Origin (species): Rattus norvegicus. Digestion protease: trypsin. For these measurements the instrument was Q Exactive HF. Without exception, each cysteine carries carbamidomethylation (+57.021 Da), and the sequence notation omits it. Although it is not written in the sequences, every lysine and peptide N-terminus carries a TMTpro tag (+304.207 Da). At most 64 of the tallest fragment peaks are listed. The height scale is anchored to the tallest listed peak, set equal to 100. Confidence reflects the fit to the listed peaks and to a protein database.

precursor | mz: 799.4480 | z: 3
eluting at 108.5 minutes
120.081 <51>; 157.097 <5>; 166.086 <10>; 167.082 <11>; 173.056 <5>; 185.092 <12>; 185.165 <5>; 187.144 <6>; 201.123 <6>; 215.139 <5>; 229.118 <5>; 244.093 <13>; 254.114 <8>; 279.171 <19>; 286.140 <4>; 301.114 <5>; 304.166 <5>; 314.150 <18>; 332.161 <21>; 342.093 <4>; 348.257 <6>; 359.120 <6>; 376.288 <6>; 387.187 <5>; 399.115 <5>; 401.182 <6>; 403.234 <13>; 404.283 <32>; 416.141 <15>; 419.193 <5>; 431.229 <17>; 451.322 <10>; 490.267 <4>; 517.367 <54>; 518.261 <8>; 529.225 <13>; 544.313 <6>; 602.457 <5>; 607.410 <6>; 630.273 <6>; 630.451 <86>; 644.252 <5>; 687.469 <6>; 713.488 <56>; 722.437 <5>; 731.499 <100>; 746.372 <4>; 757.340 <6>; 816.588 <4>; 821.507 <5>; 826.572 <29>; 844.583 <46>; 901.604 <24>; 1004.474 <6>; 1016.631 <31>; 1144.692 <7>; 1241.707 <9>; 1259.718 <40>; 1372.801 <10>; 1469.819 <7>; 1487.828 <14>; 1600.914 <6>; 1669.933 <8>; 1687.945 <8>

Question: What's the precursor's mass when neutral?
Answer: 2395.322 Da; that is (m/z − 1.00728) times 3.

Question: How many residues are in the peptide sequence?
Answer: Residues: 19.

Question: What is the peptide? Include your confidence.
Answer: VLITLGDQDIDLSPSFVIF (99%)

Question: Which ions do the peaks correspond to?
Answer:
  166.09 y1
  279.17 y2
  404.28 b1
  517.37 b2
  630.45 b3
  731.50 b4
  844.58 b5
  901.60 b6
  1016.63 b7
  1144.69 b8
  1259.72 b9
  1372.80 b10
  1487.83 b11
  1600.91 b12
  1687.95 b13
  713.49 b4-H2O
  826.57 b5-H2O
  1241.71 b9-H2O
  1469.82 b11-H2O
  1669.93 b13-H2O
  376.29 a1
  602.46 a3
  816.59 a5
  157.10 internal-SP-CO
  167.08 internal-SP-H2O
  173.06 internal-GD
  185.09 internal-SP
  187.14 internal-IT-CO
  201.12 internal-LS
  215.14 internal-IT
  229.12 internal-DI
  244.09 internal-DQ
  286.14 internal-LGD
  301.11 internal-GDQ
  314.15 internal-PSF-H2O
  332.16 internal-PSF
  359.12 internal-DQD
  387.19 internal-TLGD
  416.14 internal-GDQD
  419.19 internal-SPSF
  431.23 internal-PSFV
  544.31 internal-PSFVI
  120.08 imm(F)

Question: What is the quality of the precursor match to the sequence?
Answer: Taking 799.4476 as the calculated m/z, the error equals +0.4 ppm.

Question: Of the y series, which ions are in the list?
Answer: y1 and y2.

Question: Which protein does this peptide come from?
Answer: Cytoplasmic dynein 1 heavy chain 1 (Dync1h1, P38650), residues 3658 to 3676 (not unique: other genes encoding it, 1).